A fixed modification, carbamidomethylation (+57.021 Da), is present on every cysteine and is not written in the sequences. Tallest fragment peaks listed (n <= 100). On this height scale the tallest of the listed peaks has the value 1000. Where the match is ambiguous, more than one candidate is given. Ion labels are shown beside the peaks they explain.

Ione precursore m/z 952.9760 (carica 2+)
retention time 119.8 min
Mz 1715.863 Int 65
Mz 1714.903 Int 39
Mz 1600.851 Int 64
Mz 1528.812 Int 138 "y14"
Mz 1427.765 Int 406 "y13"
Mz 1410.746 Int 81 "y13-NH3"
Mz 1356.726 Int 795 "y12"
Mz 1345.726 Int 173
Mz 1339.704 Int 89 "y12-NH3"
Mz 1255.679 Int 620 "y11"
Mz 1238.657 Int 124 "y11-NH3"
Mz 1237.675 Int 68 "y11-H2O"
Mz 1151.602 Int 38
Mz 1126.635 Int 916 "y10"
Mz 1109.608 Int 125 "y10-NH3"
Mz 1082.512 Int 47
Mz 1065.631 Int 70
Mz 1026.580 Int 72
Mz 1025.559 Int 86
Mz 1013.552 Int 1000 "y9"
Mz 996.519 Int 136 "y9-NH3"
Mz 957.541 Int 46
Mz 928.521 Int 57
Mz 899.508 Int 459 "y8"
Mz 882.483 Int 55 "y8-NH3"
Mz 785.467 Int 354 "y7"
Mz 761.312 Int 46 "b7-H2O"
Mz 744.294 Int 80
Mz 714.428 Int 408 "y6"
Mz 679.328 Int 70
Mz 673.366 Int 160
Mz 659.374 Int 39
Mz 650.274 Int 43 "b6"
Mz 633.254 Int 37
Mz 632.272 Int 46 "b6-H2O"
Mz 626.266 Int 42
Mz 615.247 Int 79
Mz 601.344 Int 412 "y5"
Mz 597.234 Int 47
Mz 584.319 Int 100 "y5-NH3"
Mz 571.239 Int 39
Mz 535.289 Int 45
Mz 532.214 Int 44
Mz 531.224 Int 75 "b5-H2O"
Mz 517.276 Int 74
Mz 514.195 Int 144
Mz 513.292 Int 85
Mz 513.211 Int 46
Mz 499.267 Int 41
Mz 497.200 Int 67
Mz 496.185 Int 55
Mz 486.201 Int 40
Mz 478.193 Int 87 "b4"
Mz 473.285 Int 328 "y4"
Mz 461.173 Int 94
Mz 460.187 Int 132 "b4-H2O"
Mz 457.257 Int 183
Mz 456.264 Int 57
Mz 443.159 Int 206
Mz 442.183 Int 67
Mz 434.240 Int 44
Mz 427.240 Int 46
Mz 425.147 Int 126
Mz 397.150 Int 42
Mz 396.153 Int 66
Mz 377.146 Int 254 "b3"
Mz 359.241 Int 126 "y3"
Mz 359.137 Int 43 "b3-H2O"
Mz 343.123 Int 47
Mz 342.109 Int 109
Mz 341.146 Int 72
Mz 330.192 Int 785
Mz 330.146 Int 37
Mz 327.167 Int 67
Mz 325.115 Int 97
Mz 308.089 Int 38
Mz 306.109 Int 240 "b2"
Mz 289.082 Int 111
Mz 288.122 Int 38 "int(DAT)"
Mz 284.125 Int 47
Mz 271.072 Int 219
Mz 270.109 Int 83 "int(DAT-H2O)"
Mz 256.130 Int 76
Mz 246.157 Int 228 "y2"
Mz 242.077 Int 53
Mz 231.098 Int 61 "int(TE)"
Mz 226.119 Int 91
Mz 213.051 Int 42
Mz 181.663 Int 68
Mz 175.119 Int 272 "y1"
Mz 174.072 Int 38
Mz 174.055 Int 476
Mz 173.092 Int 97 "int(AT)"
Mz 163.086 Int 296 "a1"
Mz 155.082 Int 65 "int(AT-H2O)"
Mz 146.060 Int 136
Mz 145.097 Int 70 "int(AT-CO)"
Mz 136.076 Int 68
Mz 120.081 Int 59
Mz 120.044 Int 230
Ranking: {"W[+3.9949]DATATELNNALQNLAR": "fairly confident"}
PTMs: oxidation to kynurenine on W1
Chemical formula: C80H129N25O29
Theoretical neutral mass: 1903.9388 Da
Precursor mass error: -0.7 ppm
Explained intensity: 60%
Cleavages seen: 15 of 16
Protein's organism: Mycobacterium tuberculosis
Observed mass: 1903.937 Da

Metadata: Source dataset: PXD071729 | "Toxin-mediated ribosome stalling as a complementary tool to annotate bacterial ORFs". The sample was taken from Mycobacterium tuberculosis H37Rv. Cleaved with trypsin. Acquisition was done on Orbitrap Eclipse.